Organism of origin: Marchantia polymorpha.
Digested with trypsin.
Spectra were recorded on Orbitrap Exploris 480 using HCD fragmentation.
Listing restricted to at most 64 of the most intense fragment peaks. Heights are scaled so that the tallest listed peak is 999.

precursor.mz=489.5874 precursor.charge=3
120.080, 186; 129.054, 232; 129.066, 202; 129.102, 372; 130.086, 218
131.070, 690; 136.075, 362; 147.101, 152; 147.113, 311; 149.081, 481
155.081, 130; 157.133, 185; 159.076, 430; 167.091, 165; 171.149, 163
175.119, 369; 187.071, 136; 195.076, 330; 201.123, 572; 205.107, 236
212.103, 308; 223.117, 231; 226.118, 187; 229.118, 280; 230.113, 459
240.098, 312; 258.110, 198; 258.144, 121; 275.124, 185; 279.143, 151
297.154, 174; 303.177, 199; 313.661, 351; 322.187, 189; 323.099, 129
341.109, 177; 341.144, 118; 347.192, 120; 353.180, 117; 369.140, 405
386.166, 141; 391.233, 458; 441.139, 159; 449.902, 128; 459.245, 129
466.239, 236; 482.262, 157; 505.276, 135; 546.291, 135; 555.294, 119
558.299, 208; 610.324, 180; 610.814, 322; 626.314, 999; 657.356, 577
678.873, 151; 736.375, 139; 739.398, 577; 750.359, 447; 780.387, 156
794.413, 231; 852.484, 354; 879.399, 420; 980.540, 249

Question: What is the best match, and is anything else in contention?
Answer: TQQEQLLHWQR (secure)

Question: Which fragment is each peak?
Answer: {"626.314": "y4", "739.398": "y5", "230.113": "b2", "175.119": "y1", "852.484": "y6", "313.661": "y4++", "610.814": "y9-NH3++", "212.103": "b2-H2O", "980.540": "y7", "303.177": "y2", "610.324": "y9-H2O++", "482.262": "y7-NH3++", "386.166": "QQE internal", "546.291": "y8-H2O++", "555.294": "y8++", "341.144": "b3-NH3"}

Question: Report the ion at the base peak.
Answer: At m/z 626.314: y4, corresponding to the last 4 residues (HWQR), charge 1+.